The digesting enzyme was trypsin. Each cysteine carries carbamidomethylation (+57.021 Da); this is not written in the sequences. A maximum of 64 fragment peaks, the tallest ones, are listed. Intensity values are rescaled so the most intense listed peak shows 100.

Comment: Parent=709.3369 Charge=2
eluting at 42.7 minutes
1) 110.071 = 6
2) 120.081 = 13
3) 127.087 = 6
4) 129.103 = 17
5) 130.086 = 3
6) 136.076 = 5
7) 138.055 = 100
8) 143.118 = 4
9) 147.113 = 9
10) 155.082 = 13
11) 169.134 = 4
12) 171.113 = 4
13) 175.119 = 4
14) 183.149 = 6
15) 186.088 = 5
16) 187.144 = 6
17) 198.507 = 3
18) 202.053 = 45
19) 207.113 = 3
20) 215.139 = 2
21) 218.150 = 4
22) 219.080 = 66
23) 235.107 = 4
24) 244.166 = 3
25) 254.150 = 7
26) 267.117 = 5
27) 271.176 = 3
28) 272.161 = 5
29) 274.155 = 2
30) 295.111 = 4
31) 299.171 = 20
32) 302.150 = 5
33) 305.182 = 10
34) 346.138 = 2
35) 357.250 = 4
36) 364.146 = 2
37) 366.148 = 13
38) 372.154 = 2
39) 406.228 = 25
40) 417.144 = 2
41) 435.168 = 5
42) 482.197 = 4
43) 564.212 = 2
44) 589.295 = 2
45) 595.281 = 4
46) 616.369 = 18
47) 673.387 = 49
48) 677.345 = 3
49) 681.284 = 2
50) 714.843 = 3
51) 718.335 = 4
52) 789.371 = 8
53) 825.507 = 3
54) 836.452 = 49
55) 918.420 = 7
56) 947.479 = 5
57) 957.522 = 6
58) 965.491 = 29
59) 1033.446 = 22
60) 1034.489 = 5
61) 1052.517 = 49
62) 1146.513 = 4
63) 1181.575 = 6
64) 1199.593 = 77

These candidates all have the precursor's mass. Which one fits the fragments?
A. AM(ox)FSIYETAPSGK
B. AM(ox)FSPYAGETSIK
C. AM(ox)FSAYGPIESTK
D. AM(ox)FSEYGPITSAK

Option D: AM(ox)FSEYGPITSAK.

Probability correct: 99%
What each peak is:
- 120.081: immonium F
- 129.103: y1-H2O
- 130.086: y1-NH3
- 136.076: immonium Y
- 147.113: y1
- 155.082: b2-CH4SO
- 187.144: int IT-CO
- 207.113: int FS-CO
- 215.139: int IT
- 218.150: y2
- 219.080: b2
- 235.107: int FS
- 267.117: int M(ox)F-CO
- 295.111: int M(ox)F
- 302.150: b3-CH4SO
- 305.182: y3
- 366.148: b3
- 406.228: y4
- 435.168: b4-H2O
- 564.212: b5-H2O
- 616.369: y6
- 673.387: y7
- 681.284: b6-CH4SO
- 836.452: y8
- 947.479: y9-H2O
- 965.491: y9
- 1052.517: y10
- 1181.575: y11-H2O
- 1199.593: y11